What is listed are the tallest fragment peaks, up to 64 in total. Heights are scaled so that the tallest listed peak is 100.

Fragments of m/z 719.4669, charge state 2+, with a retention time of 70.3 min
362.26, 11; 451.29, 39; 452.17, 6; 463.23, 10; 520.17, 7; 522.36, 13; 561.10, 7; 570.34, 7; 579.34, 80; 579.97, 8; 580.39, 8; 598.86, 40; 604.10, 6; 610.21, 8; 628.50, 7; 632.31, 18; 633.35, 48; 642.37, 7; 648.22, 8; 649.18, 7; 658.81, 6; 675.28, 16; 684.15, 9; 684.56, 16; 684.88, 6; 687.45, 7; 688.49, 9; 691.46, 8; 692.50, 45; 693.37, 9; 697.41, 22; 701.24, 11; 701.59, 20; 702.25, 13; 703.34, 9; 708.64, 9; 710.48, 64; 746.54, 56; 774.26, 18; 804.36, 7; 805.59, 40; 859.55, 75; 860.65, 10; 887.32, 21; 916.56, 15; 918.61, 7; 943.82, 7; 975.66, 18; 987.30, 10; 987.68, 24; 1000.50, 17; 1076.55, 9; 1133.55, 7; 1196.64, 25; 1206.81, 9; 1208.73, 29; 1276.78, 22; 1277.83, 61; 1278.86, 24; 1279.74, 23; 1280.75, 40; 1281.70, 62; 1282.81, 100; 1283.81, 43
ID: [TMTpro]-GTGILLGAK[TMTpro]
Probability correct: 99%
Chemical formula: C53[13C]14H118N12[15N]4O17
Precursor error: -1.4 ppm
Cleavages seen: 8 of 8
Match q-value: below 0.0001
Protein match: LytR/CpsA/Psr regulator C-terminal domain-containing protein (KY5_3922, A0A291QAV7)
Residues: 146-154
Precursor neutral mass: 1436.919 Da
Stretches of unproven order: none
What each peak is:
- 362.26: b1+
- 451.29: y1+
- 452.17: y1+ isotope
- 463.23: b2+
- 520.17: b3+
- 522.36: y2+
- 579.34: y3+
- 633.35: b4+
- 692.50: y4+
- 693.37: y4+ isotope
- 710.48: prec-H2O++
- 746.54: b5+
- 805.59: y5+
- 859.55: b6+
- 860.65: b6+ isotope
- 916.56: b7+
- 918.61: y6+
- 975.66: y7+
- 987.68: b8+

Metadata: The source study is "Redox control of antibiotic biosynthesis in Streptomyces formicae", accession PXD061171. In terms of species, the sample is from Streptomyces formicae. Recorded for this sample: material: whole-cell biomass; medium: SFM agar; time: 5 days growth. The sample was digested using trypsin. MS2 spectra: CID, acquired on Orbitrap Eclipse. Fragment masses are of low resolution, good to about 0.5 m/z.